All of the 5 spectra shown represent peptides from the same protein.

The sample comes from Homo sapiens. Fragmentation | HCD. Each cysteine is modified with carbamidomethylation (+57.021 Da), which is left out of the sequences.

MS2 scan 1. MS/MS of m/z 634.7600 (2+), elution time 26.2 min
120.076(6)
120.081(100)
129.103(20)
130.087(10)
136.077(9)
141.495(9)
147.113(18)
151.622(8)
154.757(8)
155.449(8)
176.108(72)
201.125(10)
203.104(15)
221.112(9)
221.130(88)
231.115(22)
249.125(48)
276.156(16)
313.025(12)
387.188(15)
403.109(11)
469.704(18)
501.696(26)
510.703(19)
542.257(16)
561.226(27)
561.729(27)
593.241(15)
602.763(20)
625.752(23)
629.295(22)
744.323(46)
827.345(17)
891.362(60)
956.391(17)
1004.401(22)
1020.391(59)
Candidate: FTEM[Oxidation]DSHEEK, probability 99%
Ions assigned:
m/z 120.081: imm(F)
m/z 129.103: y1-H2O
m/z 130.087: y1-NH3
m/z 147.113: y1
m/z 221.130: a2
m/z 231.115: b2-H2O
m/z 249.125: b2
m/z 276.156: y2
m/z 387.188: y3-H2O
m/z 501.696: y8-H2O(2+)
m/z 510.703: y8(2+)
m/z 542.257: y4
m/z 561.226: y9(2+)
m/z 561.729: y9(2+) 13C
m/z 602.763: prec-CH4SO(2+)
m/z 625.752: prec-H2O(2+)
m/z 629.295: y5
m/z 744.323: y6
m/z 891.362: y7
m/z 1020.391: y8

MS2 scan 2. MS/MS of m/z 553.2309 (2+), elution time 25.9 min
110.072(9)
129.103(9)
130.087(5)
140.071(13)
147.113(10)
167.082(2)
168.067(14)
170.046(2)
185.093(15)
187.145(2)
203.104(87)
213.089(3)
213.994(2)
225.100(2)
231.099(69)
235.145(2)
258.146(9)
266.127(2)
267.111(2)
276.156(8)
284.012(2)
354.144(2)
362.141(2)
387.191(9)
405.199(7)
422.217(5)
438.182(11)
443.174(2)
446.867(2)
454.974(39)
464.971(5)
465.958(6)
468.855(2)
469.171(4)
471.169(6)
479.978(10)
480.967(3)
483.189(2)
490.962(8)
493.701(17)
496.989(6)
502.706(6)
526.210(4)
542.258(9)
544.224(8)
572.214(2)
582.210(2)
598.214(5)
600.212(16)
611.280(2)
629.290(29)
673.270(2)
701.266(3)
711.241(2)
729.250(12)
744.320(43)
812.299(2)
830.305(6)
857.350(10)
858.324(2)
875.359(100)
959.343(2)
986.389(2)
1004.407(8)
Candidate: TEMDSHEEK, probability 99%
Ions assigned:
m/z 110.072: imm(H)
m/z 129.103: y1-H2O
m/z 130.087: y1-NH3
m/z 147.113: y1
m/z 203.104: a2
m/z 213.089: b2-H2O
m/z 225.100: SH internal
m/z 231.099: b2
m/z 258.146: y2-H2O
m/z 267.111: HE internal
m/z 276.156: y2
m/z 354.144: SHE internal
m/z 362.141: b3
m/z 387.191: y3-H2O
m/z 405.199: y3
m/z 438.182: y7(2+)
m/z 469.171: DSHE internal
m/z 471.169: b8-H2O(2+)
m/z 483.189: SHEE internal
m/z 493.701: y8-H2O(2+)
m/z 502.706: y8(2+)
m/z 542.258: y4
m/z 544.224: prec-H2O(2+)
m/z 611.280: y5-H2O
m/z 629.290: y5
m/z 701.266: b6
m/z 744.320: y6
m/z 812.299: b7-H2O
m/z 830.305: b7
m/z 857.350: y7-H2O
m/z 875.359: y7
m/z 959.343: b8
m/z 986.389: y8-H2O
m/z 1004.407: y8

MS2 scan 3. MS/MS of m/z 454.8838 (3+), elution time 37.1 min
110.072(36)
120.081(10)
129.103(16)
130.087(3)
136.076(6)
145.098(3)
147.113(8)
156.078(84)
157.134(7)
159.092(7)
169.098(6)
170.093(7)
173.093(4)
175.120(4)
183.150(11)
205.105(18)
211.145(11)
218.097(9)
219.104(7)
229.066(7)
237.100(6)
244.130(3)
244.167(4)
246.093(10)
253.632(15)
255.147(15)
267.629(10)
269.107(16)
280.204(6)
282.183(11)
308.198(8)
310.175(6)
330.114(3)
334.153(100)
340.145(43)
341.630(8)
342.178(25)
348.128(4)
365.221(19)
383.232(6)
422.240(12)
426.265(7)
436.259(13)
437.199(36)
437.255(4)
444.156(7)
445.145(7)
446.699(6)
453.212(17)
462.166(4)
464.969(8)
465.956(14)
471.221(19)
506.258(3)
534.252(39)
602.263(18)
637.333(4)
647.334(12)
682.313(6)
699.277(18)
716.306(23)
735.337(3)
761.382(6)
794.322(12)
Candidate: MHAPPINMESVH, probability 99%
Ions assigned:
m/z 110.072: imm(H)
m/z 156.078: y1
m/z 169.098: AP internal
m/z 183.150: PI-CO internal
m/z 211.145: PI internal
m/z 218.097: NM-CO internal
m/z 219.104: b4(2+)
m/z 246.093: NM internal
m/z 255.147: y2
m/z 267.629: b5(2+)
m/z 269.107: b2
m/z 308.198: PPI internal
m/z 340.145: b3
m/z 342.178: y3
m/z 422.240: PPIN internal
m/z 437.199: b4
m/z 453.212: y4-H2O
m/z 462.166: NMES internal
m/z 471.221: y4
m/z 506.258: a5
m/z 534.252: b5
m/z 602.263: y5
m/z 647.334: b6
m/z 699.277: y6-NH3
m/z 716.306: y6
m/z 761.382: b7

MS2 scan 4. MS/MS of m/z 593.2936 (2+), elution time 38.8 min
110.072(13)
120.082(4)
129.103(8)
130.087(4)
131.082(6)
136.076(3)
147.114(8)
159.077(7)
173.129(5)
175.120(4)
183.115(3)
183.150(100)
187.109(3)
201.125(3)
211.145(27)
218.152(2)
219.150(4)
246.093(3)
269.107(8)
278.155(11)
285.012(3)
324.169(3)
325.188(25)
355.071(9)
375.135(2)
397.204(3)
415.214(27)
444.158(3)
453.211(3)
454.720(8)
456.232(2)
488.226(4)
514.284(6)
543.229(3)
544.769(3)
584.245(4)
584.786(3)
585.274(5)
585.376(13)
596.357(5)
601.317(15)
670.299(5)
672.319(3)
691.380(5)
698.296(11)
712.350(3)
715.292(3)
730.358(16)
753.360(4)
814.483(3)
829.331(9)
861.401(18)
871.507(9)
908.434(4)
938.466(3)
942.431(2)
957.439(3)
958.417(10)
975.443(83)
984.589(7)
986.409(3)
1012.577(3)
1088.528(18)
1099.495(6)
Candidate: PINMESVHMK, probability 99%
Ions assigned:
m/z 110.072: imm(H)
m/z 129.103: y1-H2O
m/z 130.087: y1-NH3
m/z 147.114: y1
m/z 183.150: a2
m/z 187.109: SV internal
m/z 211.145: b2
m/z 246.093: NM internal
m/z 269.107: HM internal
m/z 278.155: y2
m/z 324.169: SVH internal
m/z 325.188: b3
m/z 375.135: NME internal
m/z 397.204: y3-H2O
m/z 415.214: y3
m/z 453.211: ESVH internal
m/z 454.720: b8(2+)
m/z 456.232: b4
m/z 488.226: y8(2+)
m/z 514.284: y4
m/z 544.769: y9(2+)
m/z 584.786: prec-NH3(2+)
m/z 585.274: b5
m/z 601.317: y5
m/z 712.350: y6-H2O
m/z 730.358: y6
m/z 753.360: b7-H2O
m/z 861.401: y7
m/z 908.434: b8
m/z 957.439: y8-H2O
m/z 958.417: y8-NH3
m/z 975.443: y8
m/z 1088.528: y9

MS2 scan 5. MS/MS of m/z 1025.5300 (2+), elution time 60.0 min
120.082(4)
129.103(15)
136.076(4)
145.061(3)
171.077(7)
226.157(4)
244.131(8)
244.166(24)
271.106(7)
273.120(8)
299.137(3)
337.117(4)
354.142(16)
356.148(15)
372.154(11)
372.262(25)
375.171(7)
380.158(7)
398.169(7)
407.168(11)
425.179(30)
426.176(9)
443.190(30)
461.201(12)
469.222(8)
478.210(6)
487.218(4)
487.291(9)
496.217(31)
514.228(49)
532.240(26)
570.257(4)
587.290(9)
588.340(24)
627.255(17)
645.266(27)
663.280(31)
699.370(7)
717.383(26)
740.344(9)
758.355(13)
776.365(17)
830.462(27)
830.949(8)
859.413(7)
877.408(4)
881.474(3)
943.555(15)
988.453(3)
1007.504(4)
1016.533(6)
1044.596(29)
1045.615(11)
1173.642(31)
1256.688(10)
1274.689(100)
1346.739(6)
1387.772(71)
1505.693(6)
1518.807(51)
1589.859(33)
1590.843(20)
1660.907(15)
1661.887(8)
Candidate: SGGSTAAMITETIIETDKPK, probability 99%
Ions assigned:
m/z 129.103: y1-H2O
m/z 145.061: b2
m/z 226.157: y2-H2O
m/z 244.131: DK internal
m/z 244.166: y2
m/z 271.106: b4-H2O
m/z 372.154: b5-H2O
m/z 372.262: y3
m/z 375.171: TAAM internal
m/z 443.190: b6-H2O
m/z 461.201: b6
m/z 487.291: y4
m/z 514.228: b7-H2O
m/z 532.240: b7
m/z 588.340: y5
m/z 645.266: b8-H2O
m/z 663.280: b8
m/z 699.370: y6-H2O
m/z 717.383: y6
m/z 758.355: b9-H2O
m/z 776.365: b9
m/z 830.462: y7
m/z 830.949: y15(2+)
m/z 859.413: b10-H2O
m/z 877.408: b10
m/z 881.474: y16(2+)
m/z 943.555: y8
m/z 988.453: b11-H2O
m/z 1016.533: prec-H2O(2+)
m/z 1044.596: y9
m/z 1173.642: y10
m/z 1256.688: y11-H2O
m/z 1274.689: y11
m/z 1387.772: y12
m/z 1518.807: y13
m/z 1589.859: y14
m/z 1660.907: y15

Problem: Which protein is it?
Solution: Coatomer subunit delta (ARCN1, P48444).

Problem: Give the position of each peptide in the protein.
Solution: FTEMDSHEEK (133-142), TEMDSHEEK (134-142), SGGSTAAMITETIIETDKPK (192-211), MHAPPINMESVH (264-275), PINMESVHMK (268-277).

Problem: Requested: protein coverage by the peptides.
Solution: Sequence coverage: 44/511 residues, 9%.